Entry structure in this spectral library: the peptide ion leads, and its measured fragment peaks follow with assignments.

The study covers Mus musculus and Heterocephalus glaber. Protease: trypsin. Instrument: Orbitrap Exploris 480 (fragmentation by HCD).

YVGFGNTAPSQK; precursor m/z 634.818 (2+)
120.081 10 imm F
129.102 10 y1-H2O
136.076 76 imm Y
173.132 7
227.925 28
227.956 56
235.144 100 a2
263.139 23 b2
272.172 9
275.170 6 y2
320.160 16 b3
361.530 5
362.205 8 y3
431.402 6
445.727 7
459.257 87 y4
475.040 7
530.295 19 y5
585.639 7
599.278 6
631.346 8 y6
719.974 7
785.391 7 y8-NH3
802.409 31 y8
949.489 8 y9
1006.503 64 y10
Probability: 0.99